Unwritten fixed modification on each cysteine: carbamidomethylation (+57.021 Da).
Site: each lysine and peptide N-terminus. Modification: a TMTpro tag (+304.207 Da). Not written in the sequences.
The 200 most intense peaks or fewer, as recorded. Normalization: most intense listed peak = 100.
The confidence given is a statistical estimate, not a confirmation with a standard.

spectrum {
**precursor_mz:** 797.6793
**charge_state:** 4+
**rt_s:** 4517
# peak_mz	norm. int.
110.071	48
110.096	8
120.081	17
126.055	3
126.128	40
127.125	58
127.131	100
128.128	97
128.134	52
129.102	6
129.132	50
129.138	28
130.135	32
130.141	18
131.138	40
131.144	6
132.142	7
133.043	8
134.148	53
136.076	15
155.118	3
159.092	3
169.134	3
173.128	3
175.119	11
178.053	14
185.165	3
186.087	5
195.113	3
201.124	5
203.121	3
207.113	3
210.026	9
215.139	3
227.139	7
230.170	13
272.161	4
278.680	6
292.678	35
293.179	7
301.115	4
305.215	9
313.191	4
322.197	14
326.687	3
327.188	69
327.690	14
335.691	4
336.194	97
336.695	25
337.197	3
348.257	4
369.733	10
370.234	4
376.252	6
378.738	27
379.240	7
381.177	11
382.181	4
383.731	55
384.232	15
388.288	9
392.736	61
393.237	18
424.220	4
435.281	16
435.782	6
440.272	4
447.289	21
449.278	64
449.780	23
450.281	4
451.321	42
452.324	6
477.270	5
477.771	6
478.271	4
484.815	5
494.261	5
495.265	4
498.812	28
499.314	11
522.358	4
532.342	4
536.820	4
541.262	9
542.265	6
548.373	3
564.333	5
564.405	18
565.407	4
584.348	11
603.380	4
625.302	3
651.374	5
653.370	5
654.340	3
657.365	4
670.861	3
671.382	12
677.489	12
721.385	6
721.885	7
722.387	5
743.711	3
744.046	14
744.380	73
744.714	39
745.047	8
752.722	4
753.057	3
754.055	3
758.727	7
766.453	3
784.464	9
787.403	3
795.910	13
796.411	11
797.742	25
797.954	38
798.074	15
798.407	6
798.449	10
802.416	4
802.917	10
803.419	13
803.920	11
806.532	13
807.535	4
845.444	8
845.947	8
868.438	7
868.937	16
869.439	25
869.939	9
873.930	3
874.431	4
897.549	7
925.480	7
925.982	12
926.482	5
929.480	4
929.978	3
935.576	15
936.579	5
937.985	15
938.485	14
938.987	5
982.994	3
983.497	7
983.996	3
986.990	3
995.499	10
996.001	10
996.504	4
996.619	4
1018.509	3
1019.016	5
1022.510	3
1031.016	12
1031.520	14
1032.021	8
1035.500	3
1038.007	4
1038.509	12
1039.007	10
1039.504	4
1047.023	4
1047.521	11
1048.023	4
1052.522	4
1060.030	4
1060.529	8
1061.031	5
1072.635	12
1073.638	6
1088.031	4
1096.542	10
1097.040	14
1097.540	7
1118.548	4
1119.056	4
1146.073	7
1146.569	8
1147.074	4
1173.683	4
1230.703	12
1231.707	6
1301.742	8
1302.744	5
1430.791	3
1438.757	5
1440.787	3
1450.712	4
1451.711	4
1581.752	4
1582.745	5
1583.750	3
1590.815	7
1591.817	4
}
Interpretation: AAHSIIVMAN[+0.9840]GQVCEAGTHEELLK
How sure: probable, 90%
Modified residues: deamidation on N10; Error: +6.8 ppm; Explained intensity: 67%; Bond coverage: 22 of 23; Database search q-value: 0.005; Taxon: Mus musculus; Observed mass: 3186.688 Da; Stretches of unproven order: G11-Q12
Peaks accounted for: 451.321 y1, 564.405 y2, 677.489 y3, 806.532 y4, 935.576 y5, 1072.635 y6, 536.820 y6++, 1173.683 y7, 1230.703 y8, 1301.742 y9, 651.374 y9++, 1430.791 y10, 1590.815 y11, 795.910 y11++, 845.444 y12++, 937.985 y14++, 995.499 y15++, 1031.016 y16++, 1096.542 y17++, 1146.073 y18++, 376.252 b1, 447.289 b2, 584.348 b3, 292.678 b3++, 671.382 b4, 336.194 b4++, 784.464 b5, 392.736 b5++, 897.549 b6, 449.278 b6++, 996.619 b7, 498.812 b7++, 564.333 b8++, 657.365 b10++, 787.403 y11-NH3++, 929.480 y14-NH3++, 986.990 y15-NH3++, 1022.510 y16-NH3++, 1088.031 y17-NH3++, 653.370 b4-H2O, 327.188 b4-H2O++, 766.453 b5-H2O, 383.731 b5-H2O++, 440.272 b6-H2O++, 1118.548 b19-NH3++, 348.257 a1, 173.128 internal-SI-CO, 186.087 internal-GQ, 201.124 internal-SI, 301.115 internal-N[+0.9840]GQ, 110.071 Imm-H, 133.043 Imm-C(cam), 305.215 tag ion, 126.128 reporter ion, 127.125 reporter ion, 127.131 reporter ion, 128.128 reporter ion, 128.134 reporter ion, 129.132 reporter ion, 129.138 reporter ion, 130.135 reporter ion, 130.141 reporter ion, 131.138 reporter ion, 131.144 reporter ion, 132.142 reporter ion, 134.148 reporter ion, 293.179 b3++ iso1, 327.690 b4-H2O++ iso1, 336.695 b4++ iso1, 337.197 b4++ iso2, 384.232 b5-H2O++ iso1, 393.237 b5++ iso1, 449.780 b6++ iso1, 450.281 b6++ iso2, 452.324 y1 iso1, 499.314 b7++ iso1, 565.407 y2 iso1, 796.411 y11++ iso1, 807.535 y4 iso1, 845.947 y12++ iso1, 929.978 y14-NH3++ iso1, 936.579 y5 iso1, 938.485 y14++ iso1, 938.987 y14++ iso2, 996.001 y15++ iso1, 996.504 y15++ iso2, 1031.520 y16++ iso1, 1032.021 y16++ iso2, 1073.638 y6 iso1, 1097.040 y17++ iso1, 1097.540 y17++ iso2, 1119.056 b19-NH3++ iso1, 1146.569 y18++ iso1, 1147.074 y18++ iso2, 1231.707 y8 iso1, 1302.744 y9 iso1, 1591.817 y11 iso1

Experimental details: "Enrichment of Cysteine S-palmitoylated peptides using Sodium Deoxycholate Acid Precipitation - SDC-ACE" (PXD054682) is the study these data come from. The study covers Acyrthosiphon pisum and Mus musculus. The sample: material: tissue membrane protein fraction (pooled TMT mix of six tissues); tmt channels: kidney, heart, brain, liver, brown adipose tissue, white adipose tissue (2 replicates each), tissue mixture; extract: SDC-ACE enriched de-palmitoylated peptides; method: TMTpro labelling, high pH RP fractionation, Orbitrap Exploris 480, HCD; fraction: high pH fraction 04. The digesting enzyme was trypsin. For these spectra the fragmentation method was HCD.